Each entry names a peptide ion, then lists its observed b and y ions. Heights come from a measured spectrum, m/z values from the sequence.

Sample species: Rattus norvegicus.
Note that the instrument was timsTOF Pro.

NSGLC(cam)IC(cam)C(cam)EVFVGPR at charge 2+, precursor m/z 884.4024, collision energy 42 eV
202.082,"617" b2
259.104,"439" b3
329.193,"815" y3
372.188,"517" b4
428.262,"489" y4
532.218,"517" b5
575.330,"524" y5
645.302,"269" b6
674.398,"411" y6
803.441,"411" y7
963.472,"64" y8
965.364,"213" b8
1094.406,"149" b9
1123.502,"999" y9
1193.475,"78" b10
1236.586,"524" y10
1340.543,"163" b11
1396.617,"283" y11
1439.612,"184" b12

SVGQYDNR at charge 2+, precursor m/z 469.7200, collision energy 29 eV
289.162,"148" y2
372.188,"39" b4
404.189,"162" y3
567.252,"542" y4
650.278,"118" b6
695.311,"170" y5
752.332,"999" y6

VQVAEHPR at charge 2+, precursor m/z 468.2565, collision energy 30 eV
228.134,"122" b2
272.172,"132" y2
398.240,"27" b4
409.231,"161" y3
527.282,"12" b5
538.273,"86" y4
609.310,"748" y5
664.341,"67" b6
708.379,"999" y6
761.394,"57" b7
836.437,"117" y7

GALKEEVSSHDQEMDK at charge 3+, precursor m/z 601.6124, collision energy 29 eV
242.150,"616" b3
393.180,"743" y3
451.687,"939" y7^2
499.287,"646" b5
522.223,"383" y4
538.719,"586" y9^2
628.330,"841" b6
641.307,"946" b12^2
650.281,"68" y5
652.775,"992" y11^2
705.828,"826" b13^2
717.296,"451" y12^2
727.398,"270" b7
765.308,"406" y6
781.344,"999" y13^2
814.430,"376" b8
828.862,"774" b15^2
837.886,"293" y14^2
901.463,"668" b9
902.367,"398" y7
989.399,"360" y8
1076.431,"233" y9
1153.548,"383" b11

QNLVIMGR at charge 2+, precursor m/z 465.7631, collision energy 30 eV
232.140,"209" y2
243.109,"97" b2
356.193,"111" b3
363.181,"185" y3
455.261,"82" b4
476.265,"999" y4
575.333,"372" y5
688.417,"455" y6
699.386,"83" b6
802.460,"86" y7

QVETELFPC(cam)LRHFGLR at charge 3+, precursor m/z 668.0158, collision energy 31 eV
529.787,"739" y8^2
578.314,"999" y9^2
629.352,"125" y5
651.848,"730" y10^2
700.351,"538" b6
708.390,"903" y11^2
772.911,"720" y12^2
823.435,"672" y13^2
847.420,"221" b7
887.956,"749" y14^2
937.491,"596" y15^2

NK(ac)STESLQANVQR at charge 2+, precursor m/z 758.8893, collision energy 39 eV
285.156,"541" b2
303.178,"262" y2
372.188,"408" b3
402.246,"173" y3
473.235,"329" b4
516.289,"299" y4
587.326,"332" y5
602.278,"289" b5
689.310,"269" b6
715.385,"843" y6
802.394,"222" b7
828.469,"246" y7
915.501,"999" y8
930.453,"93" b8
1001.490,"229" b9
1044.543,"163" y9
1145.591,"189" y10
1214.601,"30" b11
1232.623,"342" y11

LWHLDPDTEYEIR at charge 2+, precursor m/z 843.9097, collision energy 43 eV
437.230,"999" b3
550.314,"306" b4
580.309,"395" y4
665.341,"932" b5
709.352,"306" y5
810.399,"380" y6
877.420,"298" b7
925.426,"209" y7
1022.479,"388" y8
1107.510,"75" b9
1137.506,"358" y9
1250.590,"253" y10
1387.649,"75" y11